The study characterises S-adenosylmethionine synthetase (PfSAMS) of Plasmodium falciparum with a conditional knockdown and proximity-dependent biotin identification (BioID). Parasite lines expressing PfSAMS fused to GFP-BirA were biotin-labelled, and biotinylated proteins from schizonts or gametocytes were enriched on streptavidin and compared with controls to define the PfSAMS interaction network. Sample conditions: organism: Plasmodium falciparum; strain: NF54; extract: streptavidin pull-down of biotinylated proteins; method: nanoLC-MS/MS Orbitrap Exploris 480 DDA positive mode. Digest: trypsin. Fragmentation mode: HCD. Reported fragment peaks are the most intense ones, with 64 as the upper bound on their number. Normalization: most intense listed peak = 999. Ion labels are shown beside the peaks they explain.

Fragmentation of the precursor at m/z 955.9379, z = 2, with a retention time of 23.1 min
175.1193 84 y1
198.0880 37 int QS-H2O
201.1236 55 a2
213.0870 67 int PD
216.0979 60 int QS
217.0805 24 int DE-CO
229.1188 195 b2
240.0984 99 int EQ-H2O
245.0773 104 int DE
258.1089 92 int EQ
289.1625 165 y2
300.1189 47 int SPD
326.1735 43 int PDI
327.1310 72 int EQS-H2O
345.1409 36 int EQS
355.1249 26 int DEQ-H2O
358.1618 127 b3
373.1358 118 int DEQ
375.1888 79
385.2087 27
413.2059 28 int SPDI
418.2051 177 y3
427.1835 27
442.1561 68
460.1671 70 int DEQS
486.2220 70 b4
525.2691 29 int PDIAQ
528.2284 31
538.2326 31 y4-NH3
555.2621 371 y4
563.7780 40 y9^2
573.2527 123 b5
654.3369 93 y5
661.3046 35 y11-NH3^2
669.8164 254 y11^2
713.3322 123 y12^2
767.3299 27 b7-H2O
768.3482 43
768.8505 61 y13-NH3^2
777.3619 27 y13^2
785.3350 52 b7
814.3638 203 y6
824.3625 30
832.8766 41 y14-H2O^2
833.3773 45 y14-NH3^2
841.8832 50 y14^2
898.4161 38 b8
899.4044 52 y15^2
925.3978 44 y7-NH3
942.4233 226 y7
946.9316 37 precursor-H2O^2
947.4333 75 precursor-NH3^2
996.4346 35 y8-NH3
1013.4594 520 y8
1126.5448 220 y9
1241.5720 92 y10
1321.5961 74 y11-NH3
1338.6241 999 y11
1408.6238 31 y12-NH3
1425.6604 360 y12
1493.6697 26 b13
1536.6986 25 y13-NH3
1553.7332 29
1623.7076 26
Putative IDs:
#1 IDEQSPDIAQC[Carbamidomethyl]VHENR	0.99
Mods: carbamidomethylation on C11; Theoretical neutral mass: 1909.8588 Da; Error: +1.3 ppm; Intensity explained: 95%; Order taken from the database: none